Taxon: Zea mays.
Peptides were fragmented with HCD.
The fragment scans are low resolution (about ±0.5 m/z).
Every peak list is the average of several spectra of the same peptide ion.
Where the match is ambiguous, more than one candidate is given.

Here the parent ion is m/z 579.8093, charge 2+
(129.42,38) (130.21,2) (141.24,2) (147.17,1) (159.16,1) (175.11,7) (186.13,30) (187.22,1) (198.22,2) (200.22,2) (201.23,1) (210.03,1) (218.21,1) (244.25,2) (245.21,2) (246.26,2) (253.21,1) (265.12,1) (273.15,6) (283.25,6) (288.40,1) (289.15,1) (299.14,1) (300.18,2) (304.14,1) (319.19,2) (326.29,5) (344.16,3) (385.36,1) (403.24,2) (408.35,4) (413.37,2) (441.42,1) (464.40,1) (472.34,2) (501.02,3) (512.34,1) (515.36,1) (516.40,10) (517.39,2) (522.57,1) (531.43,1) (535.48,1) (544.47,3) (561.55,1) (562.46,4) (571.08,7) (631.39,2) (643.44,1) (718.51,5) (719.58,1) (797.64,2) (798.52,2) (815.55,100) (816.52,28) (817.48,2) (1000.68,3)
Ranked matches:
1. ASGKPSDIVER (99%)
Molecular formula: C48H83N15O18 | Theoretical neutral mass: 1157.6041 Da | Share of listed intensity explained: 58% | Bonds covered: 8 of 10 | Residues whose order the peaks leave open: I8-E10
Explained peaks: 175.11 y1, 516.40 y4, 631.39 y5, 718.51 y6, 815.55 y7, 408.35 y7++, 472.34 y8++, 1000.68 y9, 501.02 y9++, 544.47 y10++, 344.16 b4, 797.64 y7-H2O, 326.29 b4-H2O, 571.08 p-H2O++, 517.39 y4 isotope, 719.58 y6 isotope, 816.52 y7 isotope